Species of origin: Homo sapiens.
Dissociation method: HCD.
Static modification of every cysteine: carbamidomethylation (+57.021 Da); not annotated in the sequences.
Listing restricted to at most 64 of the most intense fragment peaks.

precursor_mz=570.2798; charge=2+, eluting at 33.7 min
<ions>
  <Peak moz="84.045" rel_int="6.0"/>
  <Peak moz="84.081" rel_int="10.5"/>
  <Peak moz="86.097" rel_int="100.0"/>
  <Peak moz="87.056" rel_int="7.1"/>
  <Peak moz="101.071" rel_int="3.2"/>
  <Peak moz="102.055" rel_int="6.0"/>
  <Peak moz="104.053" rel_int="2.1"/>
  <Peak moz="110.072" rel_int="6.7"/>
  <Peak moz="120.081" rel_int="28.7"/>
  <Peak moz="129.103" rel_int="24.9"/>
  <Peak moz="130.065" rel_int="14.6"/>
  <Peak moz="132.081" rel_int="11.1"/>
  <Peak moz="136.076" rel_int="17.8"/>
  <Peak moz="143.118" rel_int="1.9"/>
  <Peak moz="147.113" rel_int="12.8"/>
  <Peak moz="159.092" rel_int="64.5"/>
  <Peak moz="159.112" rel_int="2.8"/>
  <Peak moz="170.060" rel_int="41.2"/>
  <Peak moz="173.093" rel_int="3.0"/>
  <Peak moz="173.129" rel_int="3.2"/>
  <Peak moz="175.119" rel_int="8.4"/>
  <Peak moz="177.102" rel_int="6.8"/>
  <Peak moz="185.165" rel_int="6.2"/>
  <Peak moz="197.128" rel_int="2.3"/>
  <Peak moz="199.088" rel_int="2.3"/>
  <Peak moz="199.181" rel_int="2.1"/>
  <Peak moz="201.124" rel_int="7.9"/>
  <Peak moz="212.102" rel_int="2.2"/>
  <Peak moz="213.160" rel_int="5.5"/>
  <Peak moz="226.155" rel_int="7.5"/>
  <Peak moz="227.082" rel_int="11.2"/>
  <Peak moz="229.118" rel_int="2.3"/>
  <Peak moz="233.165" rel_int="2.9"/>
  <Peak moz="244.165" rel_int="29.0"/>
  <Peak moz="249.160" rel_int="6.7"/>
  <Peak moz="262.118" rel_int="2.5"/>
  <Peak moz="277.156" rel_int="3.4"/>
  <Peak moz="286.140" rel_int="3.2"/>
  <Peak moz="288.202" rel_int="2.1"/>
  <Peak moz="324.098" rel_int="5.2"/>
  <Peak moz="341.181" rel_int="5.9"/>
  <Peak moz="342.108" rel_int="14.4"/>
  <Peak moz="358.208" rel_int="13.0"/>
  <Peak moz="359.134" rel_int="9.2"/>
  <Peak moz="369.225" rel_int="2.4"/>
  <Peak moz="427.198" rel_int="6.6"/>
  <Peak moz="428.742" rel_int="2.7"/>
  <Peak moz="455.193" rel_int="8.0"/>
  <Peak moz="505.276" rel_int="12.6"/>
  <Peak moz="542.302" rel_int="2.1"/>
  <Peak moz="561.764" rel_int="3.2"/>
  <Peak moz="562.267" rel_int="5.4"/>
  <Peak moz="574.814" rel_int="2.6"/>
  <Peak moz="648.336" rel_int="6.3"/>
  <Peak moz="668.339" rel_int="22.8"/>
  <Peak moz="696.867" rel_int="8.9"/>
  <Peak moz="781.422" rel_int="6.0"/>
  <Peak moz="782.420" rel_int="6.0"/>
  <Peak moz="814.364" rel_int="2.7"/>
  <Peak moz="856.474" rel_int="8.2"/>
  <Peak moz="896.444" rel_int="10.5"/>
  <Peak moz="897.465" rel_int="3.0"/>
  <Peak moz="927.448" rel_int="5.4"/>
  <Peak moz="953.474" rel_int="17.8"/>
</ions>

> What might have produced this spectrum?
WGDIYFNPK (near certain, 99%)

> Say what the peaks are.
84.081: K-NH3 immonium
86.097: L/I immonium
87.056: N immonium
120.081: F immonium
129.103: y1-H2O
136.076: Y immonium
147.113: y1
159.092: W immonium
201.124: int(DI-CO)
212.102: int(NP)
226.155: y2-H2O
229.118: int(DI)
244.165: y2
249.160: int(IY-CO)
262.118: int(FN)
277.156: int(IY)
286.140: int(GDI)
341.181: y3-NH3
358.208: y3
359.134: b3
505.276: y4
561.764: precursor-NH3²⁺
668.339: y5
781.422: y6
782.420: y6 isotope
896.444: y7
953.474: y8

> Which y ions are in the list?
y1, y2, y3, y4, y5, y6, y7 and y8.

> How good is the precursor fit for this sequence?
The m/z should be 570.2796 in theory, so the error is +0.3 ppm.

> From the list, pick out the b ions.
b3.